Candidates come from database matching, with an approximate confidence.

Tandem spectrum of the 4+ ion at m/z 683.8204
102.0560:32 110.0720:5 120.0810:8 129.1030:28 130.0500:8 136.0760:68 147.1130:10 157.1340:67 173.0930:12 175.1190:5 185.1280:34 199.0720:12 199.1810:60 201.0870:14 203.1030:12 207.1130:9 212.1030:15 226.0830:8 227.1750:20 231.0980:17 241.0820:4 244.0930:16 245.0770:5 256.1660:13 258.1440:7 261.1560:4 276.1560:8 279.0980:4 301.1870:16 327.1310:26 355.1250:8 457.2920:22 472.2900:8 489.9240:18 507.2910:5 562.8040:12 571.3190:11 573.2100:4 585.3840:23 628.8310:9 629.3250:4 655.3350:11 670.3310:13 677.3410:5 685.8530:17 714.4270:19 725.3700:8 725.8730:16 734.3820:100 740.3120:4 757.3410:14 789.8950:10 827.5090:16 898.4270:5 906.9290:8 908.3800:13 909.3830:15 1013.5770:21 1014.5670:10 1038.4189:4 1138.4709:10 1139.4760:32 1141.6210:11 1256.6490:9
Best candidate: ALAEENEYDTEPNDQGEIEKRPGK
Confidence: confident
PTMs: none | Elemental formula: C114H178N32O46 | Calculated mass: 2731.2573 Da | Error: -1.8 ppm | Intensity explained: 73% | Backbone bonds with an ion: 15 of 23 | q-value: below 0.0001 | Source protein: Cytochrome c1, heme protein, mitochondrial (cyt-1, P07142) | Location: 136-159 | Measured neutral mass: 2731.252 Da | Stretches of unproven order: A1-L2, E4-E7, D9-E11, G16-E17, P22-G23
Fragment matches: 102.0560 [imm(E)], 129.1030 [y(1)-H2O], 136.0760 [imm(Y)], 147.1130 [y(1)], 157.1340 [a(2)], 173.0930 [int AE-CO], 185.1280 [b(2)], 201.0870 [int AE], 203.1030 [int TE-CO], 212.1030 [int PN], 226.0830 [int EN-H2O], 231.0980 [int TE], 244.0930 [int EN], 256.1660 [b(3)], 258.1440 [int EK], 279.0980 [int YD], 301.1870 [y(3)], 327.1310 [int PND], 457.2920 [y(4)], 489.9240 [y(13)+++], 507.2910 [y(9)++], 562.8040 [y(10)-NH3++], 571.3190 [y(10)++], 585.3840 [y(5)], 628.8310 [y(11)++], 677.3410 [y(12)-NH3++], 685.8530 [y(12)++], 714.4270 [y(6)], 725.3700 [y(13)-H2O++], 725.8730 [y(13)-NH3++], 734.3820 [y(13)++], 740.3120 [b(7)-NH3], 757.3410 [b(7)], 789.8950 [y(14)-H2O++], 827.5090 [y(7)], 898.4270 [y(16)-NH3++], 906.9290 [y(16)++], 1013.5770 [y(9)], 1141.6210 [y(10)], 1256.6490 [y(11)]

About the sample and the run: Taxonomy: Neurospora crassa. Sample details: strain: FGSC 2489; genotype: wild type; medium: Vogel's salts, pre-grown on 2% sucrose; treatment: D-galacturonic acid + L-rhamnose; dose: 1 mM each; time: 2 minute. The digestion used trypsin. Recorded on Q Exactive.